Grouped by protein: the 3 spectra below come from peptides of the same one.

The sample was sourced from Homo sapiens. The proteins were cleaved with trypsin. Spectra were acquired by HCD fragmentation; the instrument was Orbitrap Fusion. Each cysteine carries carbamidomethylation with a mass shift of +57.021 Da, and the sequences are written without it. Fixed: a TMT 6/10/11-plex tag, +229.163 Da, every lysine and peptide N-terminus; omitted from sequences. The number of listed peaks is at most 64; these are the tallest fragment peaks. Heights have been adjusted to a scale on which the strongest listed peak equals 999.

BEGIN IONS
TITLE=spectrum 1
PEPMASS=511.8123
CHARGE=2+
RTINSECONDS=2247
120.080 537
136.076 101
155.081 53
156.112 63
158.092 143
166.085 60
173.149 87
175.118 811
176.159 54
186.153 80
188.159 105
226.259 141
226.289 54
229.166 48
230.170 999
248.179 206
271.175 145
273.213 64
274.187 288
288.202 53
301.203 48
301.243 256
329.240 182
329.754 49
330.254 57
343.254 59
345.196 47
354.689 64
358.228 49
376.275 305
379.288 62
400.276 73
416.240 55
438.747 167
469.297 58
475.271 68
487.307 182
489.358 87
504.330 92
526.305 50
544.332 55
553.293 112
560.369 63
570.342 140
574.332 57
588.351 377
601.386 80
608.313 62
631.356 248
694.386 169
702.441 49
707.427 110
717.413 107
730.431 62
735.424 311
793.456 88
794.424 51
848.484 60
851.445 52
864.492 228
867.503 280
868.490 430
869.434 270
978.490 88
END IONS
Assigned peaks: 175.118 is y1 | 288.202 is y2 | 694.386 is y6 | 329.240 is b1 | 400.276 is b2 | 487.307 is b3 | 588.351 is b4 | 735.424 is b5 | 158.092 is y1-NH3 | 271.175 is y2-NH3 | 469.297 is b3-H2O | 570.342 is b4-H2O | 717.413 is b5-H2O | 301.243 is a1 | 707.427 is a5 | 120.080 is immonium F | 230.170 is tag ion
Shortlist:
- VASTFIR, confident

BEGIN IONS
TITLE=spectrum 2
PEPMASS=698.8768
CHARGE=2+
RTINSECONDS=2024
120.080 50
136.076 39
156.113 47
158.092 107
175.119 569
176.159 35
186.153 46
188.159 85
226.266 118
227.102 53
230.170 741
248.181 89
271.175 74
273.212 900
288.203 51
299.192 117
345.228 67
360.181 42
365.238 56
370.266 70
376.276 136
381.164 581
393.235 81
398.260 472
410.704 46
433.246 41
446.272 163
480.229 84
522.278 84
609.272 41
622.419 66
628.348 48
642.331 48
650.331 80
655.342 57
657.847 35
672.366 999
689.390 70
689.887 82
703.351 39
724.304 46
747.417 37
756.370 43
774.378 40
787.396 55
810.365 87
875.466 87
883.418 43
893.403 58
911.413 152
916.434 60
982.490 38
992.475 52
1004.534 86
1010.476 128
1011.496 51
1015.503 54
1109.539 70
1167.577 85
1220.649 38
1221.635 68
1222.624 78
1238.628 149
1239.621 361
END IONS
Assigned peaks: 175.119 is y1 | 288.203 is y2 | 747.417 is y6 | 875.466 is y7 | 1004.534 is y8 | 393.235 is b1 | 522.278 is b2 | 650.331 is b3 | 810.365 is b4 | 911.413 is b5 | 1010.476 is b6 | 1109.539 is b7 | 1222.624 is b8 | 158.092 is y1-NH3 | 271.175 is y2-NH3 | 893.403 is b5-H2O | 992.475 is b6-H2O | 365.238 is a1 | 883.418 is a5 | 982.490 is a6 | 136.076 is immonium Y | 230.170 is tag ion
Shortlist:
- YEQCTVVLR, confident

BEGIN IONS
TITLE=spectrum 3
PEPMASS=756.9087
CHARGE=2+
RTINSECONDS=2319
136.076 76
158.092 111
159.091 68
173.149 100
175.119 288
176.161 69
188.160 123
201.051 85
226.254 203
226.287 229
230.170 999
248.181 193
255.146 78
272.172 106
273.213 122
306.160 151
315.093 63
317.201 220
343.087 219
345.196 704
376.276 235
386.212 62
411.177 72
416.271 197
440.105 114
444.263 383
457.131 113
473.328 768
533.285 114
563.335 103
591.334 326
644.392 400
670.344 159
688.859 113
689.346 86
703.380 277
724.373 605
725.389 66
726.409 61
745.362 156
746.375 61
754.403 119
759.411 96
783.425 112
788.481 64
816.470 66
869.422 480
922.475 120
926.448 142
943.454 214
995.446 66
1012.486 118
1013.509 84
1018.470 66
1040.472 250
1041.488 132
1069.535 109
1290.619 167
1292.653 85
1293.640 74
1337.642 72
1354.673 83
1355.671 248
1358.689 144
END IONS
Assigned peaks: 376.276 is y1 | 473.328 is y2 | 644.392 is y4 | 759.411 is y5 | 922.475 is y6 | 1069.535 is y7 | 345.196 is b1 | 444.263 is b2 | 591.334 is b3 | 754.403 is b4 | 869.422 is b5 | 926.448 is b6 | 1040.472 is b7 | 317.201 is a1 | 416.271 is a2 | 563.335 is a3 | 1012.486 is a7 | 136.076 is immonium Y | 230.170 is tag ion
Shortlist:
- DVFYDGNPK, confident

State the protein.
Protein adenylyltransferase SelO, mitochondrial (SELENOO, Q9BVL4).

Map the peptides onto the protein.
DVFYDGNPK (229-237), YEQCTVVLR (238-246), VASTFIR (247-253).

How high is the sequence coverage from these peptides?
That is 25 of 669 residues, so 4%.